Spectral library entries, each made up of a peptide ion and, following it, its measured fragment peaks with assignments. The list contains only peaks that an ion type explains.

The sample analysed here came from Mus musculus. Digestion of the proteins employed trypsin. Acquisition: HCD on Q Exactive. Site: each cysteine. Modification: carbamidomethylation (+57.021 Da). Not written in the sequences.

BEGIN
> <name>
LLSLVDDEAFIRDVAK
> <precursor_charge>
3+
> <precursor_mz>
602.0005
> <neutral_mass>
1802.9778
mass/charge,Rel. Int.,label
199.180,999,a2
789.409,872,y14++
689.352,416,y12++
201.123,398,y2-NH3
227.175,344,b2
639.818,261,y11++
1278.630,255,y11
218.150,198,y2
147.113,174,y1
919.533,163,y8
296.196,162,b3-H2O
848.499,142,y7
314.206,141,b3
1261.606,134,y11-NH3
745.895,134,y13++
582.307,127,y10++
1048.580,121,y9
1163.607,117,y10
701.430,113,y6
129.102,113,y1-H2O
130.086,112,y1-NH3
1377.698,112,y12
317.216,112,y3
845.955,108,y15++
588.348,108,y5
525.293,70,y9++ iso1
1360.683,69,y12-NH3
524.794,68,y9++
300.191,65,y3-NH3
END
Confidence in the match: firm, 99%